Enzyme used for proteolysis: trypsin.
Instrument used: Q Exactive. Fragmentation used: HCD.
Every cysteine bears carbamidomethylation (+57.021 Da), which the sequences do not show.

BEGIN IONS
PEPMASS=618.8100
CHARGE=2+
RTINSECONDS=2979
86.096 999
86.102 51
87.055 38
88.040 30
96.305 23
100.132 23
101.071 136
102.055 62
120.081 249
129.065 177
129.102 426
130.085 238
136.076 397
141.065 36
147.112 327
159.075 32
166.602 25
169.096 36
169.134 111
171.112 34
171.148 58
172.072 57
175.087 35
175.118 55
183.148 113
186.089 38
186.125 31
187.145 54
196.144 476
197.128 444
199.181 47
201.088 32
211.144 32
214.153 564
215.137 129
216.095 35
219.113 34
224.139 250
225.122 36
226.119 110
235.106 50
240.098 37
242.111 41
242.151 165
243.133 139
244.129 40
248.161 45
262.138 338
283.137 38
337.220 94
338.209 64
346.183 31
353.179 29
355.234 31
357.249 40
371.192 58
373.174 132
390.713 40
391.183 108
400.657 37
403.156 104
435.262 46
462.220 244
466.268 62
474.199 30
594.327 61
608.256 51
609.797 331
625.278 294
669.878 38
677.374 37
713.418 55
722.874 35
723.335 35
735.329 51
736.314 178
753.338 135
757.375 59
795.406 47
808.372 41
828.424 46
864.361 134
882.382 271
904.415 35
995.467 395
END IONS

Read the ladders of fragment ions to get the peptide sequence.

With a charge of 2+, the precursor at m/z 618.8100 amounts to 1235.605 Da as a neutral molecule.

y ions, from the C-terminus, starting at water plus a proton (19.018):
y1 147.112: +128.094 = K
y2 262.138: +115.026 = D
y3 391.183: +129.045 = E
y4 462.220: +71.037 = A
y5 625.278: +163.058 = Y
y6 753.338: +128.060 = Q
y7 882.382: +129.044 = E
y8 995.467: +113.085 = L/I
Step from the final y ion to the whole peptide (MH+): 241.15 = possibly L/I + Q (order not shown)

From a start of one proton (1.007), the b ions read from the N-terminal end:
b2 242.151: +241.144 = possibly L/I + Q (order not shown)
b3 355.234: +113.083 = L/I

Result: <gap 241.144>LEQYAEDK, incomplete where a mass is shown. L stands for leucine or isoleucine, which have the same mass.

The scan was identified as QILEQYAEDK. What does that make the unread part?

- QI: calculated 241.143, observed 241.144
The whole peptide comes to 1235.603 Da, against 1235.605 measured.

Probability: 99%
Ion assignments: 86.096 L/I immonium, 88.040 D immonium, 101.071 a1, 102.055 E immonium, 129.102 y1-H2O, 130.085 y1-NH3, 136.076 Y immonium, 147.112 y1, 201.088 int(AE), 214.153 a2, 215.137 int(LE-CO), 224.139 b2-H2O, 225.122 b2-NH3, 235.106 int(YA), 242.151 b2, 243.133 int(LE), 244.129 y2-H2O, 262.138 y2, 337.220 b3-H2O, 338.209 b3-NH3, 353.179 int(LEQ-H2O), 355.234 b3, 371.192 int(LEQ), 373.174 y3-H2O, 391.183 y3, 462.220 y4, 466.268 b4-H2O, 594.327 b5-H2O, 608.256 y5-NH3, 609.797 p-H2O^2+, 625.278 y5, 735.329 y6-H2O, 736.314 y6-NH3, 753.338 y6, 757.375 b6-H2O, 828.424 b7-H2O, 864.361 y7-H2O, 882.382 y7, 995.467 y8